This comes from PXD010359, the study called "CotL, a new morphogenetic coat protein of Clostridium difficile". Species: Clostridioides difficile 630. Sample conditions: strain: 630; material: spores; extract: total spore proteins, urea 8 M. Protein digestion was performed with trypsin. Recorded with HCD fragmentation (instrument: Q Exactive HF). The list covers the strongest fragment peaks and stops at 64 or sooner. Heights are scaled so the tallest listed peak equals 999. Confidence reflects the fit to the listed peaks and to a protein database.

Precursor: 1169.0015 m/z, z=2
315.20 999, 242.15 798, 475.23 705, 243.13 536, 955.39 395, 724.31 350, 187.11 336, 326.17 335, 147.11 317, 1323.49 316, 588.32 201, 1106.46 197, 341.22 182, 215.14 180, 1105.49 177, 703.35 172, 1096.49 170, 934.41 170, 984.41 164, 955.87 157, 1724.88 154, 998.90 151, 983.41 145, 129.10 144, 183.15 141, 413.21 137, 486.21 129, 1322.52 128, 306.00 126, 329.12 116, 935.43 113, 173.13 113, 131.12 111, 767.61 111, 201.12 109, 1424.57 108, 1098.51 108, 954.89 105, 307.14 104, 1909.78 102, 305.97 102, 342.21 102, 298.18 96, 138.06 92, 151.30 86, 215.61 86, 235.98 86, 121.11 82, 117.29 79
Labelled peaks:
- y1+ +K, 147.11
- y3+ +PA, 315.20
- y4+ +C(cam), 475.23
- y5+ +I, 588.32
- y6+ +D, 703.35
- y8+ +C(cam)A, 934.41
- y10+ +GN(deam), 1106.46
- y12+ +GC(cam), 1323.49
- y13+ +T, 1424.57
- y17+, 1909.78
- y17++, 955.39
- y18++ +S, 998.90
- b2+ +IQ, 242.15
- b3+ +V, 341.22
- y1-H2O+, 129.10
- y2-NH3+, 201.12
- y3-NH3+, 298.18
- internal VS, 187.11
- internal PLD, 326.17
- internal SPLD, 413.21
- internal PLDC(cam), 486.21
Proposed peptide: IQVSPLDC(cam)TGC(cam)GN(deam)C(cam)ADIC(cam)PAK
Chance of being right: 75%